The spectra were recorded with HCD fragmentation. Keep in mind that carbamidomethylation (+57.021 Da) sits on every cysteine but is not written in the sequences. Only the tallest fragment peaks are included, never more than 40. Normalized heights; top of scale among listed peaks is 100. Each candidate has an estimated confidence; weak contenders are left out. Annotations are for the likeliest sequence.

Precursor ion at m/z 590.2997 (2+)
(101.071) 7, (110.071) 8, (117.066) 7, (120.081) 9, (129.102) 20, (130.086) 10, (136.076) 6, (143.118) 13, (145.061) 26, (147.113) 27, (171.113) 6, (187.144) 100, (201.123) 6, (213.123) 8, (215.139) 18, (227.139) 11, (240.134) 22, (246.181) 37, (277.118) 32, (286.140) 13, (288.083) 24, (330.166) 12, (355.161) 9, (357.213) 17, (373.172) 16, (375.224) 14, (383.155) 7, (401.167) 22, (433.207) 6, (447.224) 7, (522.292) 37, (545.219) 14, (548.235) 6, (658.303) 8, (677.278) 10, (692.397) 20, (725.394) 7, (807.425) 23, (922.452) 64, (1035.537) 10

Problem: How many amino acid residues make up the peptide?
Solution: Peptide length = 10 residues.

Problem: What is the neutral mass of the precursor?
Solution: It is 1178.585 Da, since (m/z − 1.00728) × 2 gives that value.

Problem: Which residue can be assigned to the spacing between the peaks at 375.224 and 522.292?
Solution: Observed difference: 147.068. Matching residue: phenylalanine (F). Residue mass: 147.068.

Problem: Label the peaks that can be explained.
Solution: y8 (922.452), y4 (522.292), y2 (246.181), int. FE (277.118), y1 (147.113), b1 (145.061), int. DDG (288.083), y7 (807.425), b2-H2O (240.134), int. IDDG (401.167), y1-H2O (129.102), y6 (692.397), y3-H2O (357.213), b3 (373.172), y3 (375.224), b5 (545.219), int. GI-CO (143.118), int. DGI (286.140), y1-NH3 (130.086), y9 (1035.537), b3-H2O (355.161), immonium F (120.081), b6 (658.303), a1 (117.066), int. GIFE (447.224), int. DGIF (433.207), int. GI (171.113)

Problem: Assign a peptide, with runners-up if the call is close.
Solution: [Carbamyl]-TIDDGIFEVK (99%)